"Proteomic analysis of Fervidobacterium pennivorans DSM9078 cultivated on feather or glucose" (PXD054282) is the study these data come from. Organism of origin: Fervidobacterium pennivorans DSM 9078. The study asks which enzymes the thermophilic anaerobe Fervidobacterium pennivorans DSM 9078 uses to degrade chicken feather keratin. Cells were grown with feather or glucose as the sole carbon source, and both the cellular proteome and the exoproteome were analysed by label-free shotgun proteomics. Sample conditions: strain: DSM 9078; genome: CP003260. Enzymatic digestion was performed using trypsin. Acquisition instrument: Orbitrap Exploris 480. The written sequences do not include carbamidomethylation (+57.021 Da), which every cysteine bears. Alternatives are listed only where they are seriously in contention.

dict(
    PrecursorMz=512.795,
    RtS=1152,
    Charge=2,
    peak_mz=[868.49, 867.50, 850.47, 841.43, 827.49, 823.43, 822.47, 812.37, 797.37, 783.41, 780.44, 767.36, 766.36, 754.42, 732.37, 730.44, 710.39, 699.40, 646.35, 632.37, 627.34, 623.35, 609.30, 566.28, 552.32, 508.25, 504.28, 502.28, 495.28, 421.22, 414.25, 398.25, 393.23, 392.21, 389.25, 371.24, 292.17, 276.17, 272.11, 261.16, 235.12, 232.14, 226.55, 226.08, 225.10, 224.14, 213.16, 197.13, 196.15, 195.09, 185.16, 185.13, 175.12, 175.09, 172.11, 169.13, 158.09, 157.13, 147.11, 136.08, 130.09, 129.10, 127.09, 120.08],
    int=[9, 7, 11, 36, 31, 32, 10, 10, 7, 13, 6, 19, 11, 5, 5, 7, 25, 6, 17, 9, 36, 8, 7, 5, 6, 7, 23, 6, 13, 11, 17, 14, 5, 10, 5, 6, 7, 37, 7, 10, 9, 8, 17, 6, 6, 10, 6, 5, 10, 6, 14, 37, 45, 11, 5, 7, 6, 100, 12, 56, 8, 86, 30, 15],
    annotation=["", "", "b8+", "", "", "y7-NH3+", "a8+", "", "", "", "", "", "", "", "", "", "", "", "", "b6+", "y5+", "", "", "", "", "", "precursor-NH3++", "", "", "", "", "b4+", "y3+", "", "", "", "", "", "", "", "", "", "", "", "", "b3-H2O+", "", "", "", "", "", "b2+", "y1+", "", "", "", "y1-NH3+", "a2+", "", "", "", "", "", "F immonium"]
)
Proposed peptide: AIGRPHFAR (high)
PTMs: none | Formula: C46H73N17O10 | Monoisotopic mass: 1023.5726 Da | Matched intensity: 34%